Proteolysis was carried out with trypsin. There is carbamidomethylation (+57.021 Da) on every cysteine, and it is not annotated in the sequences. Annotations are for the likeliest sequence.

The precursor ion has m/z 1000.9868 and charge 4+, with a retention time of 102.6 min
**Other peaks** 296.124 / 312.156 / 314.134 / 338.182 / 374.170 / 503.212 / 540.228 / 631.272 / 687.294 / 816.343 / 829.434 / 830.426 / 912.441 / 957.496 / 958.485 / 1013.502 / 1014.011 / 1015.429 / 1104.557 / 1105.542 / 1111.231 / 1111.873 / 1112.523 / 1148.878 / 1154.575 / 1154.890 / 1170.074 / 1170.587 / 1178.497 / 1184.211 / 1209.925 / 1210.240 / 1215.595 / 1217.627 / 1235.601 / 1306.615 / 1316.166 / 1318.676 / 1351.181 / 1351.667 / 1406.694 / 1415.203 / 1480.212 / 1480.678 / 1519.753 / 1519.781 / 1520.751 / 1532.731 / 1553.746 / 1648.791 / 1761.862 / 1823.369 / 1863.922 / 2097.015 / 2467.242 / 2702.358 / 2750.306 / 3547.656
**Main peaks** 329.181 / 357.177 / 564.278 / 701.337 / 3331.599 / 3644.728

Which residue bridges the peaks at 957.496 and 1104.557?
Observed difference: 147.061. Matching residue: phenylalanine (F). Residue mass: 147.068.

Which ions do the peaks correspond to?
338.182 → y2 +YR
564.278 → y4 +PE
701.337 → y5 +H
829.434 → y6 +K
957.496 → y7 +Q
1104.557 → y8 +F
1217.627 → y9 +L
1318.676 → y10 +T
1519.753 → y12 +NS
1648.791 → y13 +E
1761.862 → y14 +L
1013.502 → y16^2 +YT
2097.015 → y17 +A
1105.542 → y18^2 +L
1170.074 → y19^2 +E
2467.242 → y20 +K
1351.181 → y22^2 +AY
1415.203 → y23^2 +Q
3331.599 → y27
1111.231 → y27^3
3547.656 → y29 +SE
3644.728 → y30 +P
1215.595 → y30^3
357.177 → b3 +(ac)-SNL
1406.694 → y23-NH3^2
1823.369 → b31-H2O^2
329.181 → a3
296.124 → internal PSE-H2O
314.134 → internal PSE
374.170 → internal PEF
503.212 → internal EPEF
540.228 → internal PSEPE
631.272 → internal PEFEQ
687.294 → internal PSEPEF
1014.011 → y16^2 isotope

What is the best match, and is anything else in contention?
{"(ac)-SNLPSEPEFEQAYKELAYTLENSTLFQKHPEYR": "99%"}

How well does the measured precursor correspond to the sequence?
A theoretical m/z of 1000.9864 puts the error at +0.4 ppm.

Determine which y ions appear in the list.
y2, y4, y5, y6, y7, y8, y9, y10, y12, y13, y14, y16, y17, y18, y19, y20, y22, y23, y27, y29 and y30.

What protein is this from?
Glutamate dehydrogenase (SMACR_07546, A0A8S9A0U9), residues 2 to 34.